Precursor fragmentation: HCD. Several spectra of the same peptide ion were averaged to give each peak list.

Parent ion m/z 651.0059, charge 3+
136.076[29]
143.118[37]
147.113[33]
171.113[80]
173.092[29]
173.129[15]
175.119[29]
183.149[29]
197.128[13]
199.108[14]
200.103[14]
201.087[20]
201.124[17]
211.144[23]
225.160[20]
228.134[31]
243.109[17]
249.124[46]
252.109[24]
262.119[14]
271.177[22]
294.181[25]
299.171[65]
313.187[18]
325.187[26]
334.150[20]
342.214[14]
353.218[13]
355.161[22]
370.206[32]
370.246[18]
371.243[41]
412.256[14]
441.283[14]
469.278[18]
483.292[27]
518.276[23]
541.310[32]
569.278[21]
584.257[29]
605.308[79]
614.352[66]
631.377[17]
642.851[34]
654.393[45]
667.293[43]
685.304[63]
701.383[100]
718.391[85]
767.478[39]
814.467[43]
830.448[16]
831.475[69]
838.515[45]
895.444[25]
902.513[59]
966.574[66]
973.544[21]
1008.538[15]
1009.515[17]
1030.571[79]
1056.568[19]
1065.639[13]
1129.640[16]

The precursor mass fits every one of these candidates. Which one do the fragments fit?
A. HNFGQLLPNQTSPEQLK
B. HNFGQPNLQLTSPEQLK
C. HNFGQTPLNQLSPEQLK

C, that is, HNFGQTPLNQLSPEQLK. How many b and y ions match? 5 for A, 5 for B and 10 for C.

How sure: 99%
Fragment assignments: y1 = 147.11, b2 = 252.11, internal PLN = 325.19, b6-H2O++ = 334.15, internal PEQ = 355.16, y3-H2O = 370.25, internal LNQL = 469.28, y14+++ = 518.28, b10++ = 569.28, b5 = 584.26, y5 = 614.35, b6-H2O = 667.29, b6 = 685.30, y6 = 701.38, y7 = 814.47, b8 = 895.44, y9 = 1056.57